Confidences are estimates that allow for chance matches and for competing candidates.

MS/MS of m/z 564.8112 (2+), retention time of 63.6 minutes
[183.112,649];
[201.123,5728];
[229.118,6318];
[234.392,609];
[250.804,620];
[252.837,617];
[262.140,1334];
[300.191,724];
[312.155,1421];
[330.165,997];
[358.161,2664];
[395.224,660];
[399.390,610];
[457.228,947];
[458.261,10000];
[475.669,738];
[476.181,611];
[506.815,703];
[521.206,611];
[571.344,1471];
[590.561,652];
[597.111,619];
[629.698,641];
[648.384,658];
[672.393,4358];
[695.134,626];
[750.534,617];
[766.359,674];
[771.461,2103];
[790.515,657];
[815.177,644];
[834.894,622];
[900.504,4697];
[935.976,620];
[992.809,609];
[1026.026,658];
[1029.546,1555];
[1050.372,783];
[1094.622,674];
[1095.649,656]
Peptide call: VEEVTLPVDK [very high]
Chemical formula: C50H85N11O18; Precursor mass error: +0.4 ppm; Matched intensity: 71%; Bonds covered: 7 of 9; Protein match: Protein arginine N-methyltransferase 1 (PRMT1, A8IEF3); Residues: 120-129; Stretches of unproven order: P7-V8, D9-K10
What each peak is:
  458.261 y4
  229.118 b2
  201.123 a2
  900.504 y8
  672.393 y6
  358.161 b3
  771.461 y7
  1029.546 y9
  571.344 y5
  312.155 internal PVD
  262.140 y2
  330.165 a3
  457.228 b4

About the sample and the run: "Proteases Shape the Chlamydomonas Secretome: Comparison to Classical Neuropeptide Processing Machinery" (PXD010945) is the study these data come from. Organism: Chlamydomonas reinhardtii. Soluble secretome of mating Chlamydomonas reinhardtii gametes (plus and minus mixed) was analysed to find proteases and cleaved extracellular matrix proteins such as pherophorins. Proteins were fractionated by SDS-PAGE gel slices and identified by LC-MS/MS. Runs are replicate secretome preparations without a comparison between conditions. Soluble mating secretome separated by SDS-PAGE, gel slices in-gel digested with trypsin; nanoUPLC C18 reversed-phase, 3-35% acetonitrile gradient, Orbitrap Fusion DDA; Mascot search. The sample: material: soluble secretome of mating gametes; extract: SDS-PAGE gel slice, tryptic digest. Proteins were digested with trypsin. Source instrument: Orbitrap Fusion.